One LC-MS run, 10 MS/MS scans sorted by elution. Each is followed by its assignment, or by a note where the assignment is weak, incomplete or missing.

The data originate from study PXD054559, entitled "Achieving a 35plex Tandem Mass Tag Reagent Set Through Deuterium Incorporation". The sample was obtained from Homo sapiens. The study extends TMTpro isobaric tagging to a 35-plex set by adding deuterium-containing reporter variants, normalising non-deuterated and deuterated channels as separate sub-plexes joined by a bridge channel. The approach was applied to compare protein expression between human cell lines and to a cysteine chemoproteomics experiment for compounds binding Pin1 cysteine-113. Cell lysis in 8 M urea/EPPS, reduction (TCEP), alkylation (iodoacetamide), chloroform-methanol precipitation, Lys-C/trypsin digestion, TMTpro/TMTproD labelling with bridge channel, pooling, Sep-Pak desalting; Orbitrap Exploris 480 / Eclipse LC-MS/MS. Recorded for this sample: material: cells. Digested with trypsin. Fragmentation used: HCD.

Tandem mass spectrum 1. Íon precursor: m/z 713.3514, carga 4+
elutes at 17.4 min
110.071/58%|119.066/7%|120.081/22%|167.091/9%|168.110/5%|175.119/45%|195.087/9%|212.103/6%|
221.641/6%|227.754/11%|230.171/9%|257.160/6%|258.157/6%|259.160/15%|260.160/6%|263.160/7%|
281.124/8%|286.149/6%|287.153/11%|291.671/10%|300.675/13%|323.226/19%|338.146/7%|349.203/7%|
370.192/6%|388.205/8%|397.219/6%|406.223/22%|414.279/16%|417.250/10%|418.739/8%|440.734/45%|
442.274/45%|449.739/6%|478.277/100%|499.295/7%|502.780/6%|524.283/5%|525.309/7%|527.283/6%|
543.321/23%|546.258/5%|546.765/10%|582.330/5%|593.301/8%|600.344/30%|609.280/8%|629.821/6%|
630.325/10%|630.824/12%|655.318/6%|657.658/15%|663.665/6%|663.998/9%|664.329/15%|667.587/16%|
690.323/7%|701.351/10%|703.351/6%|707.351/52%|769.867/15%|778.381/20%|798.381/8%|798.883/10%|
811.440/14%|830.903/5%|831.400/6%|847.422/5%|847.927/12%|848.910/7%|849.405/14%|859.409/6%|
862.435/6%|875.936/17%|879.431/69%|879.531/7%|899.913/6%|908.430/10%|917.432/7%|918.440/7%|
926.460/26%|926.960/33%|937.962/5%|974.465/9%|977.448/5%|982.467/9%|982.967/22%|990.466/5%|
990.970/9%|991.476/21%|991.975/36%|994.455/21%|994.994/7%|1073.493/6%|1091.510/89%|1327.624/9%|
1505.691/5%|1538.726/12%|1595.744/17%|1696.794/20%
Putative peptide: unknown

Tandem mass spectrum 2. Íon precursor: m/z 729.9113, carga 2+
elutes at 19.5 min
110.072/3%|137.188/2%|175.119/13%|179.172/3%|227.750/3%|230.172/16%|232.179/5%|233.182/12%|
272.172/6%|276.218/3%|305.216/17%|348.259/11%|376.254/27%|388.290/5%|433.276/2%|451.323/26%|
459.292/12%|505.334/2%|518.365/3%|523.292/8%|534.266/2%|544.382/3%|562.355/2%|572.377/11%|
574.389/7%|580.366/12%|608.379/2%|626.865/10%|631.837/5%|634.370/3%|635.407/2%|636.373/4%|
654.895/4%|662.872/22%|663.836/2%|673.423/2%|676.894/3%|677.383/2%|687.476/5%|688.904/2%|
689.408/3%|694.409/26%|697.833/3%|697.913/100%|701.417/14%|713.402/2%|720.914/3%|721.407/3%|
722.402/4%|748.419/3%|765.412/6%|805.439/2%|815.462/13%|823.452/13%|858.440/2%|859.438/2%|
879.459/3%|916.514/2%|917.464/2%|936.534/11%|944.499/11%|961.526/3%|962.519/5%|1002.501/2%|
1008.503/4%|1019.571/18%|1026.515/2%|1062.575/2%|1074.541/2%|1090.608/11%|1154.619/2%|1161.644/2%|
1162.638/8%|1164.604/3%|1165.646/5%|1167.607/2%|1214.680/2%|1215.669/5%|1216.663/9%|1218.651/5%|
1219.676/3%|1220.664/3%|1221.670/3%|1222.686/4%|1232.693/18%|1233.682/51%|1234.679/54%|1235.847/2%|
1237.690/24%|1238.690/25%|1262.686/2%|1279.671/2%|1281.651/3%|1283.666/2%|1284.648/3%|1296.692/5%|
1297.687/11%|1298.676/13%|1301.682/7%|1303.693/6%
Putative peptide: [+304.2071]-AM[+15.9949]LENEK[+304.2071]
Match confidence: 99%
Protein: Moesin (MSN, P26038)
Fragment annotation: 305.216 cleaved tag, 348.259 a1, 376.254 b1, 451.323 y1, 459.292 b2-64, 523.292 b2, 562.355 y2-18, 572.377 b3-64, 580.366 y2, 608.379 a3, 636.373 b3, 677.383 y3-17, 694.409 y3, 697.913 precursor-64^2+, 701.417 b4-64, 720.914 precursor-18^2+, 721.407 precursor-17^2+, 765.412 b4, 805.439 y4-18, 815.462 b5-64, 823.452 y4, 879.459 b5, 936.534 y5, 944.499 b6-64, 1008.503 b6, 1019.571 y6-64

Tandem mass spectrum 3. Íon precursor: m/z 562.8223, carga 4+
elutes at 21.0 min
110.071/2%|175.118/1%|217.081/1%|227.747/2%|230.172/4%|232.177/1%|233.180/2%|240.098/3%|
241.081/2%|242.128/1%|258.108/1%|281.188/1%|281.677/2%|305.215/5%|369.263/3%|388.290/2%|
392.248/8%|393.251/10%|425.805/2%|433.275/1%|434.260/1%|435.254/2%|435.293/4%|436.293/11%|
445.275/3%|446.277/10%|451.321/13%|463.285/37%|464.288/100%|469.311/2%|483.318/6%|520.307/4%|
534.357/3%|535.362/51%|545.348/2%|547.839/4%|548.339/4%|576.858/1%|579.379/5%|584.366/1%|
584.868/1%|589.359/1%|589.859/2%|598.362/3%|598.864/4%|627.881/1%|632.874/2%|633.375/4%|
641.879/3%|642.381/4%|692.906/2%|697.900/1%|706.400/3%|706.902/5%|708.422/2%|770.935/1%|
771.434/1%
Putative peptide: [+304.2071]-K[+304.2071]IDETSEQEQK[+304.2071] selected as M+1
Match confidence: 98%
Protein: 52 kDa repressor of the inhibitor of the protein kinase (THAP12, O43422)
Fragment annotation: 281.677 y2-17^2+, 305.215 cleaved tag, 369.263 b1^2+, 425.805 b2^2+, 451.321 y1, 483.318 b3^2+, 547.839 b4^2+, 548.339 b4^2+ isotope, 579.379 y2, 589.359 b5-18^2+, 589.859 b5-18^2+ isotope, 598.362 b5^2+, 598.864 b5^2+ isotope, 632.874 b6-18^2+, 633.375 b6-18^2+ isotope, 641.879 b6^2+, 642.381 b6^2+ isotope, 706.400 b7^2+, 706.902 b7^2+ isotope, 708.422 y3

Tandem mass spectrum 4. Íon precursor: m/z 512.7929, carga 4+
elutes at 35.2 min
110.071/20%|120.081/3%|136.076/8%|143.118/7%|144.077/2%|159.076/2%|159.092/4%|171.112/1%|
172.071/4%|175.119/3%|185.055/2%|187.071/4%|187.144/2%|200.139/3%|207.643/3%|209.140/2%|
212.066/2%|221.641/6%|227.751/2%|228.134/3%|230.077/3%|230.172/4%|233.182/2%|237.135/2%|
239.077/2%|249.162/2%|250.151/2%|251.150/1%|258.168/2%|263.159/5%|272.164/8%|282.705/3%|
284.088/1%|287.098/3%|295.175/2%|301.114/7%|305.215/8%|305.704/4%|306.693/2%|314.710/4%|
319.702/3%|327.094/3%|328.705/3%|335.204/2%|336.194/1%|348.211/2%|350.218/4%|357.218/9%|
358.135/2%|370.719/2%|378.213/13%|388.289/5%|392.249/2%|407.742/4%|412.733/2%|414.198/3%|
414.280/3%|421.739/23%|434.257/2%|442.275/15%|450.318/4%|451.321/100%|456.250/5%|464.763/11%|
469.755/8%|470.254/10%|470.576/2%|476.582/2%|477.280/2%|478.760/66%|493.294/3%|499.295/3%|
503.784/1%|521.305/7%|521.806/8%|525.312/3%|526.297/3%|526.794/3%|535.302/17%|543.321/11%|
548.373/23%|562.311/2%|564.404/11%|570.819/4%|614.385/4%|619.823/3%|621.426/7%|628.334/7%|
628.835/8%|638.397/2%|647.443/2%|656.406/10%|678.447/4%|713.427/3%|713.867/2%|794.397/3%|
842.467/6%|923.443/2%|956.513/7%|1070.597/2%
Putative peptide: [+304.2071]-HTLGENIADNGGLK[+304.2071] selected as M+1
Match confidence: 99%
Protein: Endothelin-converting enzyme 1 (ECE1, P42892)
Fragment annotation: 110.071 Imm-H, 143.118 int LG-28, 144.077 int NG-28, 159.076 int GE-28, 171.112 int LG, 172.071 int NG, 187.071 int GE, 200.139 int NI-28, 221.641 b1^2+, 228.134 int NI, 230.077 int DN, 263.159 b2-18^2+, 272.164 b2^2+, 282.705 y2^2+, 287.098 int DNG, 301.114 int GEN, 305.215 cleaved tag, 319.702 b3-18^2+, 328.705 b3^2+, 348.211 b4-18^2+, 357.218 b4^2+, 358.135 int ADNG, 412.733 b5-18^2+, 414.198 int LGEN, 414.280 a1, 421.739 b5^2+, 442.275 b1, 451.321 y1, 469.755 b6-18^2+, 470.254 b6-18^2+ isotope, 478.760 b6^2+, 525.312 b2-18, 526.297 b7-18^2+, 526.794 b7-17^2+, 535.302 b7^2+, 543.321 b2, 562.311 b8-17^2+, 564.404 y2, 570.819 b8^2+, 619.823 b9-17^2+, 621.426 y3, 628.334 b9^2+, 628.835 b9^2+ isotope, 638.397 b3-18, 656.406 b3, 678.447 y4, 713.427 b4, 713.867 b11^2+, 842.467 b5, 956.513 b6

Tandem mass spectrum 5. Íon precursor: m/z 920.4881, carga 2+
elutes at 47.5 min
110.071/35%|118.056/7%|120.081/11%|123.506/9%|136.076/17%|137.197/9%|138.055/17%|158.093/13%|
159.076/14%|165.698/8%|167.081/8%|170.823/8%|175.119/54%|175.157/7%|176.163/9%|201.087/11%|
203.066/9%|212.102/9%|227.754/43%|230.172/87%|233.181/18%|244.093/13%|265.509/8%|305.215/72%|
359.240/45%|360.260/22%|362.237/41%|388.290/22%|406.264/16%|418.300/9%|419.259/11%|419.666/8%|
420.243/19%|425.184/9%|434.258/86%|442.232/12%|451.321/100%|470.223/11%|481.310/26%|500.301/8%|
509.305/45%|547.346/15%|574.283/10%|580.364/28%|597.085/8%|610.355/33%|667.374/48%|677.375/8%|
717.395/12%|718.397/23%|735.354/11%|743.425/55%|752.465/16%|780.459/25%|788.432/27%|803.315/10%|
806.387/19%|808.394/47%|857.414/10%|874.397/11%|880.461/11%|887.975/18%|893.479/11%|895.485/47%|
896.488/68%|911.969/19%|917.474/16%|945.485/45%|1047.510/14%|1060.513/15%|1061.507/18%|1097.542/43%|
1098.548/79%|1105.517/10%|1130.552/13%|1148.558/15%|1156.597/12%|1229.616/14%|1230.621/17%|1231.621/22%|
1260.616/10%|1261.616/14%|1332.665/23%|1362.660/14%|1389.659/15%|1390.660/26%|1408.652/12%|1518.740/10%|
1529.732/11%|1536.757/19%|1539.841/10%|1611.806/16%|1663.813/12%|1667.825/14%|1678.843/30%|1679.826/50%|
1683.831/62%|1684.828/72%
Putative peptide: [+304.2071]-GFTGIDSDYEK[+304.2071]
Match confidence: 99%
Protein: Bifunctional 3'-phosphoadenosine 5'-phosphosulfate synthase 2 (PAPSS2, O95340)
Fragment annotation: 120.081 Imm-F, 136.076 Imm-Y, 305.215 cleaved tag, 362.237 b1, 451.321 y1, 481.310 a2, 509.305 b2, 580.364 y2, 610.355 b3, 667.374 b4, 743.425 y3, 752.465 a5, 780.459 b5, 895.485 b6, 911.969 precursor-17^2+, 945.485 y5, 1060.513 y6, 1097.542 b8, 1230.621 y8, 1231.621 y8 isotope, 1260.616 b9, 1261.616 b9 isotope, 1389.659 b10

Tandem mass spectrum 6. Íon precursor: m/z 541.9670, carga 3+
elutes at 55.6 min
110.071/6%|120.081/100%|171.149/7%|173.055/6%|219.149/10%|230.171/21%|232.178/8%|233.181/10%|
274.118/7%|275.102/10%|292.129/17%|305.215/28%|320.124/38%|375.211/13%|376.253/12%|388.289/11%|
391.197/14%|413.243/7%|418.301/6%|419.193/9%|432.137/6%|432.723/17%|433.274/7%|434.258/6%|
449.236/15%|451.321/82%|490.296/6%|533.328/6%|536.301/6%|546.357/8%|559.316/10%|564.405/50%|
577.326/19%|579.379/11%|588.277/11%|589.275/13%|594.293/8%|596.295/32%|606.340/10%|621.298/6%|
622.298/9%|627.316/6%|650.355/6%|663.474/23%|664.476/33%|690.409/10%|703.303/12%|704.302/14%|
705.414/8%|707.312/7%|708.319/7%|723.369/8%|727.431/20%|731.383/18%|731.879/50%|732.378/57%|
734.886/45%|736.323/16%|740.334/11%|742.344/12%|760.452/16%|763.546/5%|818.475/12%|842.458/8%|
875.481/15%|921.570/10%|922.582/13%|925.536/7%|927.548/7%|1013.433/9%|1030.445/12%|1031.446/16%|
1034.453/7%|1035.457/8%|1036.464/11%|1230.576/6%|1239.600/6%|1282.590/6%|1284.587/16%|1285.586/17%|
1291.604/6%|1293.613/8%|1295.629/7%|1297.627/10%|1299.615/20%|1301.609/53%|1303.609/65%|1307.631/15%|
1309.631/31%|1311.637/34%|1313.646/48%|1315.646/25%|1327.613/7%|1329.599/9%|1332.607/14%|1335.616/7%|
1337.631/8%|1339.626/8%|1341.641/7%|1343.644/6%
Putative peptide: [+304.2071]-AGLVDDFEK[+304.2071] and a sodium ion in place of a proton (+21.982 Da), position not fixed by the fragments
Match confidence: 65%
Fragment annotation: 120.081 Imm-F, 305.215 cleaved tag, 376.253 b1, 432.723 y4^2+, 433.274 b2, 451.321 y1, 546.357 b3, 727.431 y3, 760.452 b5

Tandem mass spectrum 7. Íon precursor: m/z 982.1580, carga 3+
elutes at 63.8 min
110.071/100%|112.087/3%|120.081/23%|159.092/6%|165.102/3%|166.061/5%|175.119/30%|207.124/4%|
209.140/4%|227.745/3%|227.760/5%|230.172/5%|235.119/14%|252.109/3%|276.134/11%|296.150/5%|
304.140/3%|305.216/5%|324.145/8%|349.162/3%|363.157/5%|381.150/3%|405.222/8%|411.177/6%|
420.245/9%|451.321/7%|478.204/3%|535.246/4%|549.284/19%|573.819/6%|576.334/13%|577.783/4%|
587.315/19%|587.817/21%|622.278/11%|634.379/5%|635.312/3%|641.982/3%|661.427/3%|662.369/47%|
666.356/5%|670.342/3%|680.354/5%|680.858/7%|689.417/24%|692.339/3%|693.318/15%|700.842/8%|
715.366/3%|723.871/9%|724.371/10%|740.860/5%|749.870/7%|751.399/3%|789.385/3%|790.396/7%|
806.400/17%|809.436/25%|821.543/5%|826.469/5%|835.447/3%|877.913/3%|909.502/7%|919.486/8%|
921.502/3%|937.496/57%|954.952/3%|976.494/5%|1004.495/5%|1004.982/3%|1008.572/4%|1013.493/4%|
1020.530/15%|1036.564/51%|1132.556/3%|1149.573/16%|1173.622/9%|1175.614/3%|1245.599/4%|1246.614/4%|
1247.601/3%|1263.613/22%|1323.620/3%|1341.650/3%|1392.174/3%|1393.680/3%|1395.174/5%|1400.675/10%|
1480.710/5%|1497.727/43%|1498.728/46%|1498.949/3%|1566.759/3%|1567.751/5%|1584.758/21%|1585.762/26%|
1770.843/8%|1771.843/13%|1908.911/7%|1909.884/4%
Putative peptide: [+304.2071]-DEIFQVHWSPHNETILASSGTDR selected as M+1
Match confidence: 99%
Protein: Histone-binding protein RBBP7 (RBBP7, Q16576)
Fragment annotation: 110.071 Imm-H, 112.087 Imm-R-17, 120.081 Imm-F, 159.092 Imm-W, 175.119 y1, 207.124 int PH-28, 235.119 int PH, 252.109 int HN, 276.134 int FQ, 296.150 int HW-28, 305.216 cleaved tag, 324.145 int HW, 349.162 int PHN, 381.150 int HNE, 411.177 int HWS, 420.245 b1, 478.204 int PHNE, 535.246 y5, 549.284 b2, 587.315 b7^2+, 587.817 b7^2+ isotope, 622.278 y6, 634.379 a3, 662.369 b3, 680.354 b8^2+, 680.858 b8^2+ isotope, 692.339 int PHNETI, 693.318 y7, 700.842 y13^2+, 723.871 b9^2+, 724.371 b9^2+ isotope, 740.860 y14-17^2+, 806.400 y8, 809.436 b4, 909.502 a5, 919.486 y9, 937.496 b5, 1008.572 a6, 1020.530 y10, 1036.564 b6, 1132.556 y11-17, 1149.573 y11, 1173.622 b7, 1245.599 y12-18, 1263.613 y12, 1400.675 y13, 1480.710 y14-17, 1497.727 y14, 1498.728 y14 isotope, 1566.759 y15-18, 1567.751 y15-18 isotope, 1584.758 y15, 1585.762 y15 isotope, 1770.843 y16, 1771.843 y16 isotope

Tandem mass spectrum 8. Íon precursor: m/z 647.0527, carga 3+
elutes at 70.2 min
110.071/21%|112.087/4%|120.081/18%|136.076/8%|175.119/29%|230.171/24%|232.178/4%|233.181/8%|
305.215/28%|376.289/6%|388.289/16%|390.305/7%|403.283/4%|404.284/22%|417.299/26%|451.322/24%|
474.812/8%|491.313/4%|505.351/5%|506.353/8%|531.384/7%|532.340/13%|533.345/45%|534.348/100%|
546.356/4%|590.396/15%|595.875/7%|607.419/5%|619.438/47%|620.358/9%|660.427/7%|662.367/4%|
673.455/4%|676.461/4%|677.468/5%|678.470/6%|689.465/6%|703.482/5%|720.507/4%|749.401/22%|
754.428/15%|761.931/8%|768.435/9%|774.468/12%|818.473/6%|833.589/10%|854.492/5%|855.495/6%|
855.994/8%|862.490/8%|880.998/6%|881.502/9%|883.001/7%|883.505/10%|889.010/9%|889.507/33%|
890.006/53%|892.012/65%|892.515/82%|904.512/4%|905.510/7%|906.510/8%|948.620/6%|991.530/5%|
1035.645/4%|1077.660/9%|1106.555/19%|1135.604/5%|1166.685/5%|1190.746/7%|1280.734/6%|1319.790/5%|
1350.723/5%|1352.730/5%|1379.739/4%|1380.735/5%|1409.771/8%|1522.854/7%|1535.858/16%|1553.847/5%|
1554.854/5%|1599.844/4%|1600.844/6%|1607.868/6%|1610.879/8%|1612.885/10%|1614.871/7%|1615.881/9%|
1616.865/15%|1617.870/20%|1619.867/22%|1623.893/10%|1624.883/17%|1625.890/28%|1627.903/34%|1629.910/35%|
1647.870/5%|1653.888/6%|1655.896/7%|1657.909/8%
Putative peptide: [+304.2071]-WFQ[-17.0265]LEDLIK[+304.2071]R
Match confidence: 70%
Fragment annotation: 112.087 Imm-R-17, 120.081 Imm-F, 175.119 y1, 305.215 cleaved tag, 417.299 y4^2+, 474.812 y5^2+, 590.396 y2-17, 595.875 y7^2+, 607.419 y2, 620.358 b2-18, 703.482 y3-17, 720.507 y3, 749.401 b3, 833.589 y4, 862.490 b4, 883.001 b9^2+, 883.505 b9^2+ isotope, 948.620 y5, 991.530 b5, 1077.660 y6, 1106.555 b6, 1190.746 y7

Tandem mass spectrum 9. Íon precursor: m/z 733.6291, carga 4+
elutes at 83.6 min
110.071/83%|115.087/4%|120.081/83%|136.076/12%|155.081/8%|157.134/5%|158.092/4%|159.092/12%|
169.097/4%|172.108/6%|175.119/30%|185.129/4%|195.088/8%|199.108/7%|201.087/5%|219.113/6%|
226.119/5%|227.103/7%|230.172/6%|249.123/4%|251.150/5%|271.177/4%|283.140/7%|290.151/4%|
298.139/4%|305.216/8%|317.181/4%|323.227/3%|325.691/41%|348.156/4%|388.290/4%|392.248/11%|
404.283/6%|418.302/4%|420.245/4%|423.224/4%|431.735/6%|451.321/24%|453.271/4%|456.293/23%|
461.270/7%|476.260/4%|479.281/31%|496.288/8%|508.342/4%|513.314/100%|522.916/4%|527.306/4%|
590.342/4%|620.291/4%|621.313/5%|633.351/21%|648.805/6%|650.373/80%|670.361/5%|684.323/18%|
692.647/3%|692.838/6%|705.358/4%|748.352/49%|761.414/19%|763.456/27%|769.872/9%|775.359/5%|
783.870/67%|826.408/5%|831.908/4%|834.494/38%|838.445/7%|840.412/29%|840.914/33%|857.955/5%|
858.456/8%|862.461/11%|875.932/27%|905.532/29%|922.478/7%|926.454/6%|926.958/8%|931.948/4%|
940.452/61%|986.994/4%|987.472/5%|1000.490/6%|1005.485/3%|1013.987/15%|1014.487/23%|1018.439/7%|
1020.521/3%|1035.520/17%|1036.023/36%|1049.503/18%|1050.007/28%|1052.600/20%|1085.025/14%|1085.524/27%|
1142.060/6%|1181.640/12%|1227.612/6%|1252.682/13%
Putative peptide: [+304.2071]-SSPGQTPEEGAQALAEFAALHGPALR with a sodium ion in place of a proton (+21.982 Da); the site is not settled
Match confidence: 90%
Protein: Tubulin--tyrosine ligase-like protein 12 (TTLL12, Q14166)
Fragment annotation: 110.071 Imm-H, 120.081 Imm-F, 155.081 int PG, 157.134 int AL-28, 158.092 y1-17, 169.097 int PA, 175.119 y1, 185.129 int AL, 195.088 int HG, 199.108 int TP, 201.087 int AE, 219.113 int FA, 226.119 int GPA, 227.103 int PE, 251.150 int LH, 271.177 y2-17, 283.140 int PGQ, 290.151 int FAA, 305.216 cleaved tag, 317.181 y6-17^2+, 325.691 y6^2+, 348.156 int AEF, 392.248 b1, 453.271 y9^2+, 456.293 y4, 461.270 b2-18, 479.281 b2, 496.288 y5-17, 513.314 y5, 633.351 b4, 650.373 y6, 761.414 b5, 763.456 y7, 834.494 y8, 838.445 y17-17^2+, 862.461 b6, 905.532 y9, 922.478 y18^2+, 986.994 y19^2+, 1035.520 y20^2+, 1036.023 y20^2+ isotope, 1052.600 y10, 1181.640 y11, 1252.682 y12

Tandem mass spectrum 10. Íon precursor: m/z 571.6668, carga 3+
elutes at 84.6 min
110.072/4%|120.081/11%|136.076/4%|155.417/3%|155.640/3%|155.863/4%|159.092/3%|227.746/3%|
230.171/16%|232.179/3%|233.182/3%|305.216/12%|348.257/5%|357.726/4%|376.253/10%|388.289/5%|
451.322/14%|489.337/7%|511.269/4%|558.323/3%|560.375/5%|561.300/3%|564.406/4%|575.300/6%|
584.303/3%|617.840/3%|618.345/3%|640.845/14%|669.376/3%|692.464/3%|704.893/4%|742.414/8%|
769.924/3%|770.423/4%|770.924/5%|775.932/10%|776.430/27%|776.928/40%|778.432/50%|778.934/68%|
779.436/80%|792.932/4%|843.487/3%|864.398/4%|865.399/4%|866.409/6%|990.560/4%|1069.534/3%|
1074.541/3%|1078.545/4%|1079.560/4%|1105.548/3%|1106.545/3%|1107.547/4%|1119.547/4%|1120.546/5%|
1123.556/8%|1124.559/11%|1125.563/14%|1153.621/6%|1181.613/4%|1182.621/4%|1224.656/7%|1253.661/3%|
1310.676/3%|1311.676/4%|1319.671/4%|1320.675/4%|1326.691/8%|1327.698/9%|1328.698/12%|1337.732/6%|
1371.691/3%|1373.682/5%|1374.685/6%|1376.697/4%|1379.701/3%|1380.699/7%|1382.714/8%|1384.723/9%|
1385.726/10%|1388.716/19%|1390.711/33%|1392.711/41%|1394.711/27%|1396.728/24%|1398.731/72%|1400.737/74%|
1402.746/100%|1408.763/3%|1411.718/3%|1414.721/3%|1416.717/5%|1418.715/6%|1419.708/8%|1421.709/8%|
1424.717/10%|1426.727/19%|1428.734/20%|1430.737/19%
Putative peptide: [+304.2071]-ALAYFEQLK[+304.2071] and a sodium ion in place of a proton (+21.982 Da), position not fixed by the fragments
Match confidence: 40%
Fragment annotation: 120.081 Imm-F, 136.076 Imm-Y, 305.216 cleaved tag, 348.257 a1, 376.253 b1, 451.322 y1, 489.337 b2, 560.375 b3, 564.406 y2, 669.376 y8^2+, 692.464 y3, 843.487 y4, 990.560 y5, 1153.621 y6, 1224.656 y7, 1337.732 y8